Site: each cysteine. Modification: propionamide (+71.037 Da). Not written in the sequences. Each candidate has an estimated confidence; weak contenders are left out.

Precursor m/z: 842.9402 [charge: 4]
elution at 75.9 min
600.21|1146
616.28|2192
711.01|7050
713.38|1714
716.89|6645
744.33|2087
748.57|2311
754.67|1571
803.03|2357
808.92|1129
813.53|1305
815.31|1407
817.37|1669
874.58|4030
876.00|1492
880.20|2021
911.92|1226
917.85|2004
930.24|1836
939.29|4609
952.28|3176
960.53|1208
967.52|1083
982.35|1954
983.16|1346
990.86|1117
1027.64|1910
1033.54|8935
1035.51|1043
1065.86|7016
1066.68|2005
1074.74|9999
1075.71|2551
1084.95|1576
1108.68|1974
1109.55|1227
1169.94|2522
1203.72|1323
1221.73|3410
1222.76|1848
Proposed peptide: ELLDFIVDYLPSPLERPAVAVTDAQTDQPR 0.90
Chemical formula: C151H238N38O49
Monoisotopic mass: 3367.7300 Da
Cleavages seen: 11 of 29
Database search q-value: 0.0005
Precursor neutral mass: 3367.732 Da
Ions assigned:
ion	m/z
b(5)-H2O	600.21
y(5)	616.28
b(6)-H2O	713.38
y(20)+++	716.89
y(6)	744.33
y(21)+++	754.67
y(7)	815.31
y(24)+++	880.20
y(8)	930.24
y(18)++	982.35
b(18)++	1035.51
y(20)++	1074.74
b(19)++	1084.95
b(9)	1108.68
b(9) isotope	1109.55
b(21)++	1169.94
y(22)-H2O++ or b(10)-H2O	1203.72
b(10)	1221.73
b(10) isotope	1222.76

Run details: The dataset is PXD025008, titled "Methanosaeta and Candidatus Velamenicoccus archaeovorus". Experimental condition: run type: fraction series; organism: Methanosaeta and Candidatus Velamenicoccus archaeovorus (enrichment culture); material: cells; medium: methanogenic medium with limonene as carbon source; fraction: gel slice 01. Peptides were produced with trypsin as the protease. MS/MS on LTQ Orbitrap Velos, fragmentation by CID. Expect fragment mass errors of up to 0.5 m/z.